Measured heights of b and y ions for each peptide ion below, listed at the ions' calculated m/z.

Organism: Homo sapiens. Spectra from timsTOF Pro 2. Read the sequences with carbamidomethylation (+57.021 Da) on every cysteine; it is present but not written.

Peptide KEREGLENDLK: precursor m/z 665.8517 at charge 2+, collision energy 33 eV
260.197 779 y2
489.267 999 y4
956.480 709 b8
1071.506 440 b9
1202.601 809 y10

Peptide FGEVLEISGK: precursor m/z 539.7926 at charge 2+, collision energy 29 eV
291.166 848 y3
334.140 853 b3
404.250 536 y4
433.208 239 b4
533.293 999 y5
546.292 249 b5
646.377 814 y6
675.335 712 b6
745.445 629 y7
874.488 429 y8
931.509 580 y9

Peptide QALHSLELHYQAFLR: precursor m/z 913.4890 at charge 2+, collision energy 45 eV
450.246 787 b4
506.309 649 y4
537.278 525 b5
634.367 999 y5
650.362 452 b6
779.405 940 b7
797.430 766 y6
892.489 868 b8
934.489 780 y7
1176.616 583 y9
1289.700 481 y10
1376.732 613 y11

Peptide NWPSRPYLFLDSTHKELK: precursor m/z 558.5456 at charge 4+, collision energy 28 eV
301.130 762 b2
479.254 456 y8++
654.393 606 y5
957.500 676 y8
1070.584 514 y9
1217.652 999 y10

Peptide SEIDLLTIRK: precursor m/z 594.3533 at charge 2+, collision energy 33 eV
217.082 913 b2
416.298 542 y3
445.193 579 b4
517.346 999 y4
558.277 563 b5
630.430 359 y5
671.361 334 b6
743.514 718 y6
858.541 473 y7
971.625 318 y8
1041.594 228 b9

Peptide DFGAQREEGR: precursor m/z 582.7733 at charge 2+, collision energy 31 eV
320.124 999 b3
361.183 705 y3
391.161 693 b4
490.226 756 y4
902.444 506 y8
933.406 624 b8
990.428 899 b9

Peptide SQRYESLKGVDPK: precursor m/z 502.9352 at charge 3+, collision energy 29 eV
244.166 257 y2
258.145 326 y5++
458.261 301 y4
496.762 538 b8++
515.282 61 y5
525.272 504 b9++
535.262 257 b4
574.807 313 b10++
632.320 999 b11++
643.377 324 y6
664.305 296 b5
751.337 237 b6
864.421 504 b7
992.516 158 b8